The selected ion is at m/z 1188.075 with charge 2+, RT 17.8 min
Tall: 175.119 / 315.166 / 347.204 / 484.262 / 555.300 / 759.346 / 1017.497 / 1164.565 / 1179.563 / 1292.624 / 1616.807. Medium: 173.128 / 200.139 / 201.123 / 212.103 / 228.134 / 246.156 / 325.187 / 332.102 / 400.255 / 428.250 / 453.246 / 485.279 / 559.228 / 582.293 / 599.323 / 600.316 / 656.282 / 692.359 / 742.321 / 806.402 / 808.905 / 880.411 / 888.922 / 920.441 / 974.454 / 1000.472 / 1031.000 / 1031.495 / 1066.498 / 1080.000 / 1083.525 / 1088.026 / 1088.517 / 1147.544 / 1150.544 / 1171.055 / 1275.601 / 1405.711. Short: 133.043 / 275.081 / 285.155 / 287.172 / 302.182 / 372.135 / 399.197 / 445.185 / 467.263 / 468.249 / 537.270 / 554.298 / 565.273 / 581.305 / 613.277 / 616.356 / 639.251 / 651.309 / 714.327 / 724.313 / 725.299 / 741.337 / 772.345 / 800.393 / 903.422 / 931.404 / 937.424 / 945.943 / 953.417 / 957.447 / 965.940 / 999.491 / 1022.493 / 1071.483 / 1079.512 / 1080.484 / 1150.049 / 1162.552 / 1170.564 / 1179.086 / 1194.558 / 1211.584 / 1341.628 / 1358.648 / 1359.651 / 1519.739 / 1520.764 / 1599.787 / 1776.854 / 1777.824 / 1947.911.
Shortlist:
- SLNIGNC(cam)PNIQFPNNHAHTAR - secure
PTMs: carbamidomethylation on C7
Molecular formula: C100H155N35O31S
Monoisotopic mass: 2374.1349 Da
Intensity explained: 85%
Backbone bonds with an ion: 19 of 20
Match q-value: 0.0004
Protein: Protein DIA2 (DIA2, Q08496)
Residues: 584-604
Precursor neutral mass: 2374.135 Da
Fragment ions:
175.12	y(1)
246.16	y(2)
347.20	y(3)
484.26	y(4)
555.30	y(5)
692.36	y(6)
806.40	y(7)
920.44	y(8)
1017.50	y(9)
1164.57	y(10)
1292.62	y(11)
1405.71	y(12)
1519.74	y(13)
1616.81	y(14)
808.91	y(14)(2+)
888.92	y(15)(2+)
945.94	y(16)(2+)
1947.91	y(17)
974.45	y(17)(2+)
1031.00	y(18)(2+)
1088.03	y(19)(2+)
201.12	b(2)
315.17	b(3)
428.25	b(4)
759.35	b(7)
1083.53	b(10)
1211.58	b(11)
1358.65	b(12)
903.42	y(8)-NH3
999.49	y(9)-H2O
1000.47	y(9)-NH3
1147.54	y(10)-NH3
1275.60	y(11)-NH3
1599.79	y(14)-NH3
800.39	y(14)-NH3(2+)
880.41	y(15)-NH3(2+)
965.94	y(17)-NH3(2+)
1079.51	y(19)-NH3(2+)
467.26	b(5)-H2O
468.25	b(5)-NH3
581.31	b(6)-H2O
582.29	b(6)-NH3
741.34	b(7)-H2O
742.32	b(7)-NH3
953.42	b(9)-NH3
1066.50	b(10)-NH3
1194.56	b(11)-NH3
1341.63	b(12)-NH3
173.13	a(2)
287.17	a(3)
400.26	a(4)
1179.56	prec-NH3(2+)
200.14	int LN-CO
212.10	int PN
228.13	int LN
275.08	int NC(cam)
285.16	int NIG
325.19	int PNI
332.10	int GNC(cam)
372.14	int NC(cam)P
399.20	int NIGN
445.19	int IGNC(cam)
453.25	int PNIQ
600.32	int PNIQF
133.04	imm. C(cam)
1031.50	y(18)(2+) M+1
1359.65	b(12) M+1

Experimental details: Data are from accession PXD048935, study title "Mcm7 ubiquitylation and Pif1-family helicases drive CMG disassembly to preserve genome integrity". Species sampled: Saccharomyces cerevisiae. IgG bead immunoprecipitation from S-phase yeast extracts; SDS-PAGE on 4-12% Bis-Tris gels; each lane cut into 40 slices, trypsin digested (GeLC40); LC-MS/MS on Orbitrap Exploris 480; Scaffold analysis. The sample: strain: W303 background; material: cell extract immunoprecipitate; time: mid S-phase; extract: IgG immunoprecipitation, gel lane cut into 40 slices. The peptides result from digestion with trypsin. Acquired on Orbitrap Exploris 480.